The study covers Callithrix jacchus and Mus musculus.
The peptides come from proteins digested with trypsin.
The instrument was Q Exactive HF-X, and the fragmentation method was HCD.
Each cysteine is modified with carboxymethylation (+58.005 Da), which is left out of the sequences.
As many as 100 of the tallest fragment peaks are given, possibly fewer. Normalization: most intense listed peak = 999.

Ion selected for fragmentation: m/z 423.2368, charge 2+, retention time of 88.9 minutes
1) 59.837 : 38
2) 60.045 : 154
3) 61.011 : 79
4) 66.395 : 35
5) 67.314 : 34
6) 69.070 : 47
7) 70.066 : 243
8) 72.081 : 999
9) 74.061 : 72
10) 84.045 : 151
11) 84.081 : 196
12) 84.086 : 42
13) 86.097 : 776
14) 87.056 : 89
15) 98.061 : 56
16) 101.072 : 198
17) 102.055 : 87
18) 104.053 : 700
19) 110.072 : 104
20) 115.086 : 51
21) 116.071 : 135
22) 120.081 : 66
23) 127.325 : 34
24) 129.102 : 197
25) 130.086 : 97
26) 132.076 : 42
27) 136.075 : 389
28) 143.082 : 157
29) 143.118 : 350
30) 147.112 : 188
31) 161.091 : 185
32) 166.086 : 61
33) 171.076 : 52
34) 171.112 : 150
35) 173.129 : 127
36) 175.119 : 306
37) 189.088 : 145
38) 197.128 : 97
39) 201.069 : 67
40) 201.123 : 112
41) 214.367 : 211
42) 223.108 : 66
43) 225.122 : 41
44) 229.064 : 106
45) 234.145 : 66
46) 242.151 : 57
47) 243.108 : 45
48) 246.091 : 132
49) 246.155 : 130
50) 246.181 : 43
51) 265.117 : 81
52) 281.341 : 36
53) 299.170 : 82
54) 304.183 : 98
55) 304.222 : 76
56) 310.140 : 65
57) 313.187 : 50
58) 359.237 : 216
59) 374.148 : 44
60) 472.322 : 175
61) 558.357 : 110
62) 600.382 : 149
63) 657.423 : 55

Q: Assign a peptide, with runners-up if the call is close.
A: MNQLLAR
How sure: 99%
Other possibilities: none

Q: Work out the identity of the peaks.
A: imm L/I (86.097), imm M (104.053), y1 (175.119), y3 (359.237), imm Q (101.072), y4 (472.322), imm Q-NH3 (84.045), y5 (600.382), b2 (246.091), y2 (246.155), b2-NH3 (229.064), imm N (87.056), b3 (374.148)